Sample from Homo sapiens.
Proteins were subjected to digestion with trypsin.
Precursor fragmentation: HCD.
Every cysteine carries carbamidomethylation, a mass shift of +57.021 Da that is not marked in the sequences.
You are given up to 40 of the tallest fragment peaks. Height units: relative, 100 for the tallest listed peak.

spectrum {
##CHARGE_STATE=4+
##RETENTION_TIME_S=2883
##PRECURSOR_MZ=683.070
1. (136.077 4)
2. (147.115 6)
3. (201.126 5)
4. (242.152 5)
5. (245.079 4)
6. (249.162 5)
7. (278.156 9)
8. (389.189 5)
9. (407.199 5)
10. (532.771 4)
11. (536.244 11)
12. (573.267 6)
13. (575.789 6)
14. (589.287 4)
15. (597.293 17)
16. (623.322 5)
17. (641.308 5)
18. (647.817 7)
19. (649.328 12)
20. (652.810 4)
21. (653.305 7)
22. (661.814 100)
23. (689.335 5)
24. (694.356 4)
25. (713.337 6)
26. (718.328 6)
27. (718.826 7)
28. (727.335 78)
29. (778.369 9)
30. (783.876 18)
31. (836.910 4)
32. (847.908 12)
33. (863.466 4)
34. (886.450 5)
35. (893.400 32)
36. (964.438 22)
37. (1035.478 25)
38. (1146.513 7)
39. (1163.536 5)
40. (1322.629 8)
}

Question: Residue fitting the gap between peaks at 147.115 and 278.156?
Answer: The peaks are 131.041 apart, matching methionine (M) with residue mass 131.040.

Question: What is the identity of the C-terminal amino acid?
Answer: K = lysine.

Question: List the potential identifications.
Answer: GDIHGRNLSNEEMIQAADELEEMK
Reliability: 99%
Not ruled out: none close

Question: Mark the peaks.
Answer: 661.814 b12²⁺, 727.335 b13²⁺, 893.400 y7, 1035.478 y9, 964.438 y8, 783.876 b14²⁺, 597.293 b11²⁺, 649.328 y5, 847.908 b15²⁺, 536.244 y4, 778.369 y6, 278.156 y2, 1322.629 b12, 1146.513 y10-NH3, 653.305 b12-NH3²⁺, 718.826 b13-NH3²⁺, 718.328 b13-H2O²⁺, 573.267 y10-H2O²⁺, 147.115 y1, 1163.536 y10, 389.189 y3-H2O, 201.126 int LS, 407.199 y3, 242.152 int IQ, 589.287 b16³⁺, 245.079 int DE, 532.771 b10²⁺, 652.810 b12-H2O²⁺